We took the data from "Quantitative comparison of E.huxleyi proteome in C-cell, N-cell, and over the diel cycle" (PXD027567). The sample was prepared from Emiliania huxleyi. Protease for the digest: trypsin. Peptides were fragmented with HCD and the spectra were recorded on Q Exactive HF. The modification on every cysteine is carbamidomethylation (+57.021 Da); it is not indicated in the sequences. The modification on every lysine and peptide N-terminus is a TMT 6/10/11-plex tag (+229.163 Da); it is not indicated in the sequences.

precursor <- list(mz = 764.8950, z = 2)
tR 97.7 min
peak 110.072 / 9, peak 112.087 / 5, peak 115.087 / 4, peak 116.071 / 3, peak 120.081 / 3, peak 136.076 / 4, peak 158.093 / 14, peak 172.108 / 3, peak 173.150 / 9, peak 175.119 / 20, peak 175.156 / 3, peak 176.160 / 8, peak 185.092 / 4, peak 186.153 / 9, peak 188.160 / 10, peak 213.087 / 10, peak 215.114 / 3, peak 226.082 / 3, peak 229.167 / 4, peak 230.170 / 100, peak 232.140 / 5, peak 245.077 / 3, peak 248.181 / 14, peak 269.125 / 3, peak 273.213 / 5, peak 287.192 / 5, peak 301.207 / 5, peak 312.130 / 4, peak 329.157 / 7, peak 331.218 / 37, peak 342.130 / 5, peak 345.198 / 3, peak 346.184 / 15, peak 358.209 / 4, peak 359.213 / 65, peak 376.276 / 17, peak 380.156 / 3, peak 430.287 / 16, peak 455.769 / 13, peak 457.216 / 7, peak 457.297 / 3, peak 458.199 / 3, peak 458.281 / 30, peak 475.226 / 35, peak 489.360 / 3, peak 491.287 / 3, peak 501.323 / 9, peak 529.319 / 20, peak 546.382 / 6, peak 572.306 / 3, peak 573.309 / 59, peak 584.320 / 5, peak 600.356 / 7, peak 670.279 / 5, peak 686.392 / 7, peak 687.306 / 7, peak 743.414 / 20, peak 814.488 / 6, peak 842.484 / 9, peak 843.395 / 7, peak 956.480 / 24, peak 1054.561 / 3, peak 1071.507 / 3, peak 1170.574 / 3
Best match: EVDIGVPDENGR
Certainty: 99%
Mods: only the fixed ones
Formula: C61[13C]4H106N17[15N]O24
Theoretical neutral mass: 1527.7732 Da
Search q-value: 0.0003
Observed mass: 1527.775 Da
Order not fixed by the main ion series: P7-D8
Marked peaks: {"112.087": "immonium R-NH3", "158.093": "y1-NH3", "175.119": "y1", "185.092": "int(PD-CO)", "213.087": "int(PD)", "215.114": "y2-NH3", "230.170": "cleaved tag", "232.140": "y2", "245.077": "int(DE)", "329.157": "y3-NH3", "331.218": "a1", "342.130": "int(PDE)", "346.184": "y3", "359.213": "b1", "430.287": "a2", "457.216": "y4-H2O", "458.199": "y4-NH3", "458.281": "b2", "475.226": "y4", "573.309": "b3", "670.279": "y6-NH3", "686.392": "b4", "687.306": "y6", "743.414": "b5", "814.488": "a6", "842.484": "b6", "843.395": "y8", "956.480": "y9", "1054.561": "b8", "1071.507": "y10", "1170.574": "y11"}